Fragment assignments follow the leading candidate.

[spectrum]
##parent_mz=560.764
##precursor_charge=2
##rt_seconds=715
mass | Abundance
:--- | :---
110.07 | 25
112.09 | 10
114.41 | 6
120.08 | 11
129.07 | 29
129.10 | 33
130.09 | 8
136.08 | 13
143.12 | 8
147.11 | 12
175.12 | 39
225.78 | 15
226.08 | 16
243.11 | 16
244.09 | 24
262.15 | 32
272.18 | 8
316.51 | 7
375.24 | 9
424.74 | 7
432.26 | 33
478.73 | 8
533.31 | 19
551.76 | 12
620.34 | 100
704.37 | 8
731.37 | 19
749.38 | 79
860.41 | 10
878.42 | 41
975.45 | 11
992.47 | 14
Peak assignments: y6 at 620.34; y7 at 749.38; y8 at 878.42; y1 at 175.12; y4 at 432.26; y2 at 262.15; b2 at 129.07; internal NE at 244.09; y5 at 533.31; y7-H2O at 731.37; b3-NH3 at 226.08; b3 at 243.11; y9 at 992.47; prec-H2O++ at 551.76; y9-NH3 at 975.45; immonium R-NH3 at 112.09; y8-H2O at 860.41; y3 at 375.24
Best match: GANEESTGISR, 0.99
PTMs: none
Molecular formula: C43H73N15O20
Calculated mass: 1119.5156 Da
Bonds covered: 9 of 10
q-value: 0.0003
Precursor neutral mass: 1119.513 Da
Stretches of unproven order: G1-A2

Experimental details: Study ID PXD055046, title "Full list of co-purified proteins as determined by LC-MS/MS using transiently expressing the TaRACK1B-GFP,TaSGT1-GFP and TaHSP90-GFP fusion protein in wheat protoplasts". Sample from Triticum aestivum. Sample details: material: protoplasts; genotype: transient expression of TaSGT1-GFP; treatment: bait TaSGT1-GFP; time: 16 h after transfection; extract: immunoprecipitation eluate. The sample was digested using trypsin. Ions fragmented via HCD.